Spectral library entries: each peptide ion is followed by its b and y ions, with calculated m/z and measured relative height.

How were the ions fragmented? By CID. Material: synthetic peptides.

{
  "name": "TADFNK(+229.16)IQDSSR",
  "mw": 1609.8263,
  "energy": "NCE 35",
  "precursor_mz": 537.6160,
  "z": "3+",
  "productMz": [173.092,262.151,288.119,349.183,353.180,435.187,453.748,464.210,510.290,531.809,549.230,574.319,588.830,592.269,631.833,662.365,675.349,705.353,718.865,719.878],
  "int": [59,39,78,59,39,59,333,235,372,411,39,137,274,568,39,274,20,294,39,999],
  "ann": ["b2","y2","b3","y3","y6++","b4","b6++","y4","b7++","y7++","b5","b8++","y8++","y5","b9++","y9++","b10++","y6","b11++","y10++"]
}

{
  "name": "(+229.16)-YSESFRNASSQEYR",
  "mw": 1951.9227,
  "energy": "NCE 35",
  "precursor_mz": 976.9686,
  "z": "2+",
  "productMz": [338.182,393.234,467.225,480.266,557.280,592.799,595.283,609.308,629.302,636.315,672.818,679.831,682.315,696.340,737.339,743.860,769.348,780.856,808.381,840.385,843.409,889.913,954.428,999.510,1110.529,1113.553,1184.590,1257.597,1271.622,1344.629,1358.654,1486.712,1560.704,1615.755,1778.818],
  "int": [500,110,10,90,10,10,30,260,30,10,230,30,60,80,50,80,80,60,280,160,60,320,340,120,20,70,50,40,40,190,30,70,20,999,270],
  "ann": ["y2","b1","y3","b2","b7++","b8++","y4","b3","y10++","b9++","y11++","b10++","y5","b4","y12++","b11++","y6","y13++","b12++","y7","b5","b13++","y8","b6","y9","b7","b8","y10","b9","y11","b10","b11","y13","b12","b13"]
}

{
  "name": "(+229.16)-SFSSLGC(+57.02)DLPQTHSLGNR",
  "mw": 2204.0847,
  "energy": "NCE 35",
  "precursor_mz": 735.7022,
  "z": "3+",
  "productMz": [230.137,289.162,317.202,342.183,346.183,392.707,456.736,459.267,464.271,505.262,546.299,551.303,561.804,619.318,638.335,683.358,699.333,727.844,751.419,784.406,808.440,827.902,830.404,871.418,873.920,912.465,930.462,944.952,958.972,968.471,1009.517,1015.994,1083.498,1122.601,1196.582,1237.628,1421.693,1454.681,1522.741],
  "int": [40,10,10,30,80,30,30,100,60,509,310,90,749,30,180,280,90,10,250,340,170,20,90,20,80,140,80,40,30,50,919,80,999,40,490,30,30,10,20],
  "ann": ["y4++","y2","b1","y6++","y3","y7++","y8++","y4","b2","y9++","y5","b3","y10++","y11++","b4","y6","y12++","y13++","b5","y7","b6","y15++","b13++","y16++","b14++","y8","b15++","y17++","b16++","b7","y9","b17++","b8","y10","b9","y11","b11","y13","b12"]
}

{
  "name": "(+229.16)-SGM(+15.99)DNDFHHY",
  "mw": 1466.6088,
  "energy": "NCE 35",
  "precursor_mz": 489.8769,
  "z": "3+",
  "productMz": [182.081,302.137,319.140,359.651,374.224,416.672,456.199,474.186,521.259,575.245,576.214,603.267,636.286,643.775,718.294,750.329,832.337,865.356,947.364],
  "int": [346,307,346,192,307,653,423,922,230,154,77,346,577,999,269,115,115,115,77],
  "ann": ["y1","y4++","y2","y5++","b2","y6++","y3","y7++","b3","b8++","y9++","y4","b4","b9++","y5","b5","y6","b6","y7"]
}

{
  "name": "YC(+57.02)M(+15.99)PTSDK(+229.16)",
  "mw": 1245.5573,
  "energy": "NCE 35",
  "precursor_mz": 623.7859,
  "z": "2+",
  "productMz": [324.101,376.276,462.239,471.137,491.303,542.254,578.335,669.237,679.382,756.269,776.435,871.296,923.471],
  "int": [360,120,310,260,80,80,120,20,40,20,999,40,220],
  "ann": ["b2","y1","y6++","b3","y2","y7++","y3","b5","y4","b6","y5","b7","y6"]
}

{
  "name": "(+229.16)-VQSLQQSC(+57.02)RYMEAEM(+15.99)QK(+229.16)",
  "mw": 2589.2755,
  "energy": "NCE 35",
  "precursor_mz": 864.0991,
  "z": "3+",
  "productMz": [658.851,785.472,851.449,870.424,905.943,970.464,1131.529],
  "int": [333,333,333,666,333,999,666],
  "ann": ["b9++","b5","y5","b12++","b13++","b14++","y16++"]
}

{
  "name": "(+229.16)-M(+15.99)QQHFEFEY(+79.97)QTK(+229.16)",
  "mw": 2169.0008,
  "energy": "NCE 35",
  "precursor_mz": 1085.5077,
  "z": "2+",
  "productMz": [376.276,377.206,477.323,505.264,523.750,597.284,605.382,627.286,633.323,769.350,770.382,847.350,848.412,897.873,917.450,977.454,1046.493,1124.523,1193.561,1253.565,1322.604,1400.634,1537.693,1565.633,1665.751,1693.692,1793.810,1794.740],
  "int": [200,90,140,40,30,20,110,10,170,30,200,20,300,60,220,90,999,400,130,30,170,410,320,50,30,60,20,30],
  "ann": ["y1","b1","y2","b2","b6++","b7++","y3","y7++","b3","y9++","b4","b10++","y4","b11++","b5","y5","b6","y6","b7","y7","b8","y8","y9","b9","y10","b10","y11","b11"]
}

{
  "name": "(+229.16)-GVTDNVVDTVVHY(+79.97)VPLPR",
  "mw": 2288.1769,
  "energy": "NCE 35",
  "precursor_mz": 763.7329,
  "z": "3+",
  "productMz": [272.172,287.192,385.256,386.260,412.707,481.236,482.309,487.308,530.771,580.305,581.377,602.335,630.829,688.342,716.378,733.396,737.876,787.411,815.446,824.407,844.432,854.911,901.945,904.445,914.514,952.971,961.466,1002.004,1009.513,1029.541,1058.040,1060.534,1130.589,1159.602,1229.657,1260.650,1328.726,1375.677,1474.745],
  "int": [360,20,20,70,10,460,480,50,310,70,270,260,360,120,340,320,699,80,509,599,190,629,70,999,200,100,709,40,759,350,40,490,100,60,160,30,300,40,10],
  "ann": ["y2","b1","y3","b2","y6++","y7++","y4","b3","y8++","y9++","y5","b4","y10++","y11++","b5","b12++","y12++","y13++","b6","y6","y14++","b13++","y15++","b14++","b7","b15++","y7","y17++","b16++","b8","b17++","y8","b9","y9","b10","y10","b11","y11","y12"]
}

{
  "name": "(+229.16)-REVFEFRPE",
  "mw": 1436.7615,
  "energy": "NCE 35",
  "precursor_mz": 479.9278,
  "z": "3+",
  "productMz": [193.639,245.113,258.161,307.695,381.229,386.271,401.214,412.701,445.750,462.235,515.314,519.284,548.283,597.335,614.382,645.861,677.325,761.451,824.394,890.493,923.462,1037.562,1052.505],
  "int": [189,513,270,135,216,54,189,108,945,135,27,351,999,918,54,27,513,27,243,27,108,27,27],
  "ann": ["b1++","y2","b2++","b3++","b4++","b1","y3","y6++","b5++","y7++","b2","b6++","y4","b7++","b3","b8++","y5","b4","y6","b5","y7","b6","y8"]
}

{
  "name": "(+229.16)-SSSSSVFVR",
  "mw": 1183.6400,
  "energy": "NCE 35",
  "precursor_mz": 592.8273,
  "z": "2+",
  "productMz": [175.119,274.187,317.202,404.234,421.256,491.266,520.324,578.298,607.356,665.330,694.388,764.399,781.420,868.452,911.467,1010.536],
  "int": [210,50,150,320,70,90,60,380,70,400,110,999,170,310,949,509],
  "ann": ["y1","y2","b1","b2","y3","b3","y4","b4","y5","b5","y6","b6","y7","y8","b7","b8"]
}

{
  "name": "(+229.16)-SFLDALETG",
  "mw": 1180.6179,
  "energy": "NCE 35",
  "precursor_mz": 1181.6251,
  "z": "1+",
  "productMz": [464.271,577.355,692.382,763.419,876.503,1005.545,1106.593],
  "int": [80,120,959,500,669,999,440],
  "ann": ["b2","b3","b4","b5","b6","b7","b8"]
}

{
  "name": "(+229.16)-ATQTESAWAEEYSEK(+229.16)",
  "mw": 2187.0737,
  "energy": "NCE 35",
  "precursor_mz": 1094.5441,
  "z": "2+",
  "productMz": [376.276,402.255,505.318,530.314,592.350,631.361,714.846,755.414,760.404,829.891,847.436,884.456,918.473,1013.499,1084.536,1104.552,1175.589,1270.615,1304.632,1341.652,1428.684,1433.675,1557.727,1596.738,1658.775,1683.770,1786.833,1812.812,1887.881],
  "int": [360,140,180,340,460,280,20,859,789,210,759,609,999,569,609,390,500,989,460,460,719,450,200,250,260,120,110,230,180],
  "ann": ["y1","b2","y2","b3","y3","b4","y10++","y4","b5","y12++","b6","y5","b7","y6","y7","b8","b9","y8","b10","y9","y10","b11","y11","b12","y12","b13","y13","b14","y14"]
}

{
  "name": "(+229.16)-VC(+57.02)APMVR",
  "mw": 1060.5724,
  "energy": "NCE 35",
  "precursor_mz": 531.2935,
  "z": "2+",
  "productMz": [175.119,274.187,329.239,367.178,489.269,502.281,560.306,573.318,657.359,733.348,788.400,887.468],
  "int": [290,43,478,14,362,275,637,174,72,753,999,637],
  "ann": ["y1","y2","b1","y6++","b2","y4","b3","y5","b4","y6","b5","b6"]
}